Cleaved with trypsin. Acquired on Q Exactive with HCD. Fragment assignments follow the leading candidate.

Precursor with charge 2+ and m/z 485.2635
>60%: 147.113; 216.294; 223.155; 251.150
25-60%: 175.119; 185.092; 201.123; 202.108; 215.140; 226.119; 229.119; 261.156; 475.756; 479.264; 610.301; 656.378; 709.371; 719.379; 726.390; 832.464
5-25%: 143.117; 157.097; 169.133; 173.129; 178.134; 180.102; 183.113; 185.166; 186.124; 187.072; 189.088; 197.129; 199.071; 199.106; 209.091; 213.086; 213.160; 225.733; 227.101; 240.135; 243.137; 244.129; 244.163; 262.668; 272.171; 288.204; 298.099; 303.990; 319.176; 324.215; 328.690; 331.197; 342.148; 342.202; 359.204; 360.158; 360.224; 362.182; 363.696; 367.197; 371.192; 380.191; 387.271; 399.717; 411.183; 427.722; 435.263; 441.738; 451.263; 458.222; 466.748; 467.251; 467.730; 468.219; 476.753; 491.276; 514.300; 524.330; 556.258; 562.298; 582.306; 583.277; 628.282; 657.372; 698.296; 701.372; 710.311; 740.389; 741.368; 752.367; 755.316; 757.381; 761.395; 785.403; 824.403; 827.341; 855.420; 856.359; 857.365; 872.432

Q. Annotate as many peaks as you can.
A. y1 +K at 147.113, y2 +N at 261.156, y3 +V at 360.224, y6 +EVM at 719.379, y7 +I at 832.464, b2 +HI at 251.150, b3 +E at 380.191, b4 +V at 479.264, b4^2+ at 240.135, b5 +M at 610.301, b6 +V at 709.371, y2-NH3 at 244.129, y6-H2O at 701.372, b3-H2O at 362.182, a2 at 223.155, a4 at 451.263, a5 at 582.306, precursor-NH3^2+ at 476.753, int. EVM-H2O at 342.148, int. IEV at 342.202, int. EVM at 360.158

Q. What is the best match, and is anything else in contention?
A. HIEVMVNK
Confidence: 99%

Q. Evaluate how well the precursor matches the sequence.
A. The error is +1.1 ppm relative to the theoretical m/z of 485.2629.

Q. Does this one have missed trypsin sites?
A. Missed sites: 0.